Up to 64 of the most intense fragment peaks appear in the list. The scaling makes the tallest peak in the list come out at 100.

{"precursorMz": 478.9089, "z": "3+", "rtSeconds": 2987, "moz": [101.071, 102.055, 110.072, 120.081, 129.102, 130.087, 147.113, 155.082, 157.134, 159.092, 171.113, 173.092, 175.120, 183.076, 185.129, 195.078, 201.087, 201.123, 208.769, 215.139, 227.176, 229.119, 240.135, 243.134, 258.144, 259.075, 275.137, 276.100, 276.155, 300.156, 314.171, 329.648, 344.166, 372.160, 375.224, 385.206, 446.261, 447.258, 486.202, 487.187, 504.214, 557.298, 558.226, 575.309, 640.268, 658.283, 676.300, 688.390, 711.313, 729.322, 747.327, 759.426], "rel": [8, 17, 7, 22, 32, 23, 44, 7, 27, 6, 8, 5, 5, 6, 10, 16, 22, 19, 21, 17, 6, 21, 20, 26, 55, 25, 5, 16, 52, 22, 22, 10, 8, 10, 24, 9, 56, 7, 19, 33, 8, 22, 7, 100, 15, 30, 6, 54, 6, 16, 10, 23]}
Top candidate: QM[+15.9949]LDATALEAVEK
Assignment confidence: very high, 99%
Elemental formula: C60H103N15O23S
Monoisotopic mass: 1433.7072 Da
Share of listed intensity explained: 86%
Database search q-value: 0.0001
Neutral mass: 1433.705 Da
Order not shown by the fragments: Q1-M2, L3-D4, A5-T6
Fragment assignments:
| m/z | ion |
|---|---|
| 101.071 | a1 |
| 102.055 | E immonium |
| 129.102 | y1-H2O |
| 130.087 | y1-NH3 |
| 147.113 | y1 |
| 155.082 | AT-H2O internal |
| 157.134 | AL-CO internal |
| 171.113 | AV internal |
| 173.092 | AT internal |
| 183.076 | EA-H2O internal |
| 185.129 | AL internal |
| 201.087 | EA internal |
| 201.123 | LD-CO internal |
| 215.139 | LE-CO internal |
| 229.119 | LD internal |
| 243.134 | LE internal |
| 258.144 | y2-H2O |
| 259.075 | b2-NH3 |
| 276.100 | b2 |
| 276.155 | y2 |
| 300.156 | LDA internal |
| 314.171 | ALE internal |
| 372.160 | b3-NH3 |
| 375.224 | y3 |
| 385.206 | ALEA internal |
| 446.261 | y4 |
| 486.202 | b4-H2O |
| 487.187 | b4-NH3 |
| 504.214 | b4 |
| 557.298 | y5-H2O |
| 558.226 | b5-NH3 |
| 575.309 | y5 |
| 658.283 | b6-H2O |
| 676.300 | b6 |
| 688.390 | y6 |
| 729.322 | b7-H2O |
| 747.327 | b7 |
| 759.426 | y7 |

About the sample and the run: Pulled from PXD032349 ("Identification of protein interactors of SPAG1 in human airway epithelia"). Sample species: Homo sapiens. Protease: trypsin. MS2 spectra: HCD, acquired on Q Exactive HF.